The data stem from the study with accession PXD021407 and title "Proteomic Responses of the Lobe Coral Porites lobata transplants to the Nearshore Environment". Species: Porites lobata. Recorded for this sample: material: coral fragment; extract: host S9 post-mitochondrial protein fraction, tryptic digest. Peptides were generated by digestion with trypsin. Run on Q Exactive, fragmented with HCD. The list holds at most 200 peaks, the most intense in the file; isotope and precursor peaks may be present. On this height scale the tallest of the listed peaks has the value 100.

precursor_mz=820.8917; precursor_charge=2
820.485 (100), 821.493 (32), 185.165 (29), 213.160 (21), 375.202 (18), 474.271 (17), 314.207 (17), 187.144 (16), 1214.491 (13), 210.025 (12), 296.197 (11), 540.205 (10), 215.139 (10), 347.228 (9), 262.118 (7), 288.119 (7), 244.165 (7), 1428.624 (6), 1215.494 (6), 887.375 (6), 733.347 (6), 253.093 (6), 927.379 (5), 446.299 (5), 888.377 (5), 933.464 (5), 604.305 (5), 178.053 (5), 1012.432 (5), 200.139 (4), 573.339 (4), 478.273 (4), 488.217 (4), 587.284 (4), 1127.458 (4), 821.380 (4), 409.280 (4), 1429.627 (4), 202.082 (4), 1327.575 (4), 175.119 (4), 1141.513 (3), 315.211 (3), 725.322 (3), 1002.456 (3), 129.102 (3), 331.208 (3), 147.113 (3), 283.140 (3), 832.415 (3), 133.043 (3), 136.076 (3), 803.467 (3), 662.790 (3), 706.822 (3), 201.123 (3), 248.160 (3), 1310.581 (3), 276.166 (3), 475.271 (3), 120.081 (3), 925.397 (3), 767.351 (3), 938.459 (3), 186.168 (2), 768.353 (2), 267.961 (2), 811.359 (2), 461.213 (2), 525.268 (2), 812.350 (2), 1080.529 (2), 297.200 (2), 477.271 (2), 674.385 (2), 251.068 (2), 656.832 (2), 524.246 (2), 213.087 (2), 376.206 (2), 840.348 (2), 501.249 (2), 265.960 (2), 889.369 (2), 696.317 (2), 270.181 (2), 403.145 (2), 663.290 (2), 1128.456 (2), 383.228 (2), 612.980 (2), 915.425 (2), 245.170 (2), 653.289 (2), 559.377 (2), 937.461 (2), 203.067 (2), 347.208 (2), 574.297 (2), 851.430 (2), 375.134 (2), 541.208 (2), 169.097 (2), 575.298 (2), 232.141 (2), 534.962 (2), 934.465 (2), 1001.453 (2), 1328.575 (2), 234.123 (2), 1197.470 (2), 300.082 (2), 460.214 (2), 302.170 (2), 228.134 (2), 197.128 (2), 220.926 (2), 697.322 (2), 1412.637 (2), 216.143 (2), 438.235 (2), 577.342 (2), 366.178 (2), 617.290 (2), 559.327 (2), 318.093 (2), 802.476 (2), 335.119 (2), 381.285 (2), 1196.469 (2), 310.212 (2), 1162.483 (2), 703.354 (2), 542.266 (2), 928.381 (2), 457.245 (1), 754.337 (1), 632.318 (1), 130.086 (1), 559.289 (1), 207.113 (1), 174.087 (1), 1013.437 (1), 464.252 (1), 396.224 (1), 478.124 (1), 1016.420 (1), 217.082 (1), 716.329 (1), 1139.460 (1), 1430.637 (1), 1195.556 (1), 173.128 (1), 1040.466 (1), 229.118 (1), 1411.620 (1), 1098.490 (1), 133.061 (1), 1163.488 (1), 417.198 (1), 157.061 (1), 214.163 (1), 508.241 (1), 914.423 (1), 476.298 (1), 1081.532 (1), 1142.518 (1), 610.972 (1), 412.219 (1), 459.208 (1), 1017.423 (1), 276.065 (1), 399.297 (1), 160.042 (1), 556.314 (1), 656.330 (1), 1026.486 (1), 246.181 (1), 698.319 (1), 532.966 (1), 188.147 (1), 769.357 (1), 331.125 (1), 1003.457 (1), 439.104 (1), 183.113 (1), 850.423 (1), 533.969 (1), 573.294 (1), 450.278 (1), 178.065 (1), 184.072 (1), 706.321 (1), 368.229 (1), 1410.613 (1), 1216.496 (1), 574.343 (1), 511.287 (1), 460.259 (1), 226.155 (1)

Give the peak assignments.
288.119 y3+ +PDG, 403.145 y4+ +D, 540.205 y5+ +H, 653.289 y6+ +I, 754.337 y7+ +T, 811.359 y8+ +G, 925.397 y9+ +N, 1012.432 y10+ +S, 1127.458 y11+ +D, 1214.491 y12+ +S, 1327.575 y13+ +L, 1428.624 y14+ +T, 213.160 b2+ +VI, 314.207 b3+ +T, 1197.470 y12-NH3+, 1410.613 y14-H2O+, 296.197 b3-H2O+, 409.280 b4-H2O+, 185.165 a2+, 302.170 TLS internal, 366.178 IHD internal, 417.198 TLSD internal, 186.168 a2+ isotope, 214.163 b2+ isotope, 297.200 b3-H2O+ isotope, 315.211 b3+ isotope, 541.208 y5+ isotope, 1013.437 y10+ isotope, 1128.456 y11+ isotope, 1215.494 y12+ isotope, 1216.496 y12+ 2nd isotope, 1328.575 y13+ isotope, 1411.620 y14-H2O+ isotope, 1429.627 y14+ isotope, 1430.637 y14+ 2nd isotope

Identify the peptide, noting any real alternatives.
VITLSDSNGTIHDPDG (high)

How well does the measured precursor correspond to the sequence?
A theoretical m/z of 820.8917 puts the error at -0.1 ppm.

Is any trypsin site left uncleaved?
No.

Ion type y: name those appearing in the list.
y3, y4, y5, y6, y7, y8, y9, y10, y11, y12, y13 and y14.

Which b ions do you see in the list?
b2 and b3.